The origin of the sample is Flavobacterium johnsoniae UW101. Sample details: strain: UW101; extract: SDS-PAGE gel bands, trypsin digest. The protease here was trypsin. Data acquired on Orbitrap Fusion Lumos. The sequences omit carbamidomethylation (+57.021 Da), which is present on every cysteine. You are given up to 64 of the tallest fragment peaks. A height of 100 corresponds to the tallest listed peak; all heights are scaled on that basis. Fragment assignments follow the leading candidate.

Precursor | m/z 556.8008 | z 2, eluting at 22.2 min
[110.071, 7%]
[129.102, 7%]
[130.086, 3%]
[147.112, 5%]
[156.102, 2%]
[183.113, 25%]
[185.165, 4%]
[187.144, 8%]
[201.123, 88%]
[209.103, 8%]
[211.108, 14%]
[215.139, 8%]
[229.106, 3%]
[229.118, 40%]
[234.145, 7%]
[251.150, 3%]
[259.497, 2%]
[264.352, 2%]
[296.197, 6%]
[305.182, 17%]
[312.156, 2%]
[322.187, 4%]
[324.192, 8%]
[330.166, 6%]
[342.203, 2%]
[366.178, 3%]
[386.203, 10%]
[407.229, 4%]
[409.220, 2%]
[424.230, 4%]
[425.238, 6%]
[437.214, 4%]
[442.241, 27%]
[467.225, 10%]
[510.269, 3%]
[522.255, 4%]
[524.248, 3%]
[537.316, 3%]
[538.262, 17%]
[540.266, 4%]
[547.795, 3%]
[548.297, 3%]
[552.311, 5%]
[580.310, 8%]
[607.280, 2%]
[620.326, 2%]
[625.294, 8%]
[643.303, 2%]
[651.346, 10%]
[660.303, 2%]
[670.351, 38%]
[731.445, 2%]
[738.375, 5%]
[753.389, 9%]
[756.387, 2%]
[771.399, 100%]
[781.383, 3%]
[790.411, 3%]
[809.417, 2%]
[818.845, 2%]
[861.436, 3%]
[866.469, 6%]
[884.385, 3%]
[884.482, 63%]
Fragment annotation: y1 (147.112), y2 (234.145), y3 (305.182), y4 (442.241), y6 (670.351), y7 (771.399), y7^2 (386.203), y8 (884.482), b2 (229.118), b3 (342.203), y1-H2O (129.102), y1-NH3 (130.086), y4-H2O (424.230), y5-H2O (537.316), y7-H2O (753.389), y8-H2O (866.469), b2-H2O (211.108), b3-H2O (324.192), b4-H2O (425.238), b5-H2O (540.266), b7-H2O (790.411), a2 (201.123), parent-H2O^2 (547.795), IT-CO internal (187.144), HA internal (209.103), IT internal (215.139), IH internal (251.150), ITD-H2O internal (312.156), IHA internal (322.187), ITD internal (330.166), DIH internal (366.178), IHAS internal (409.220), DIHA internal (437.214), TDIH internal (467.225), immonium H (110.071)
Suggested sequence: EVITDIHASK
Conf.: near certain
Calculated monoisotopic mass: 1111.5873 Da
Bonds covered: 7 of 9
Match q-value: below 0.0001
Protein: Candidate alpha glycosidase Glycoside hydrolase family 13 (Fjoh_1399, A5FK36)
Neutral mass: 1111.587 Da